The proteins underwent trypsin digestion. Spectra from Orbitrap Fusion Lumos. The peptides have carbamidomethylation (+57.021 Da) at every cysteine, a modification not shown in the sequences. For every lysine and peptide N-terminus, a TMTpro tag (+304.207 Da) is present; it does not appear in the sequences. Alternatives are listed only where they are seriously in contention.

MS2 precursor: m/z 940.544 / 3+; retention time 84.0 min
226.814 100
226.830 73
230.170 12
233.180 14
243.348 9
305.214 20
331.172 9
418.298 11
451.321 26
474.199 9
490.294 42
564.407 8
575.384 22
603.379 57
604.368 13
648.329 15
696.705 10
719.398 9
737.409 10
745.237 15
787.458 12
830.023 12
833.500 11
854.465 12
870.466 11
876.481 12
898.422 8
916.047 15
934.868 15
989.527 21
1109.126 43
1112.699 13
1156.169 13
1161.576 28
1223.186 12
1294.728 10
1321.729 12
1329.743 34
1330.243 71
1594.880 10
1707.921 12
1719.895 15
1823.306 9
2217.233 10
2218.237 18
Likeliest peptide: ANIPSILVNKGDVIQ(deam)VAESSR (confidence 0.80); anything else (confidence 0.20)
Fragment assignments: 305.214 -> cleaved tag; 331.172 -> y3-H2O; 490.294 -> b2; 575.384 -> a3; 603.379 -> b3; 648.329 -> y6; 719.398 -> internal NKGD; 787.458 -> b5; 830.023 -> b10^2+; 854.465 -> y13^2+; 916.047 -> b12^2+; 934.868 -> precursor-NH3^3+; 989.527 -> y9; 1109.126 -> y18^2+; 1112.699 -> b8; 1161.576 -> y11; 1707.921 -> y13; 2217.233 -> y18; 2218.237 -> y18 isotope